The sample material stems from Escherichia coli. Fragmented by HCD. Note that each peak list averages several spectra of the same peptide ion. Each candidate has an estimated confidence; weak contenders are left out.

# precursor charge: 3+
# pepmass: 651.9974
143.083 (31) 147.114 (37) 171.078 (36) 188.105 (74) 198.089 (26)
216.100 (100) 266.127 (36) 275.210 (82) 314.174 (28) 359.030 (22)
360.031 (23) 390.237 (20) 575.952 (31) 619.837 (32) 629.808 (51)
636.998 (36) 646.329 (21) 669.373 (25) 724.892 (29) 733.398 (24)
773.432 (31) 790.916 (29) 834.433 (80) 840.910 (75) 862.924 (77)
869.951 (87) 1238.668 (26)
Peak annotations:
147.114 → y1 +K
275.210 → y2 +K
390.237 → y3 +D
773.432 → y6 +HFV
1238.668 → y10
619.837 → y10++
669.373 → y11++ +V
733.398 → y12++ +Q
790.916 → y13++ +D
834.433 → y14++ +S
869.951 → y15++ +A
216.100 → b2 +NT
724.892 → y12-NH3++
198.089 → b2-H2O
188.105 → a2
646.329 → p-NH3+++
266.127 → int QH
Proposed sequence: NTASDQVTQHVHFVDKK - secure
PTMs: none
Chemical formula: C84H132N26O28
Intensity explained: 65%
Taxon: Escherichia coli
Order not shown by the fragments: N1-T2, T8-V11, H12-V14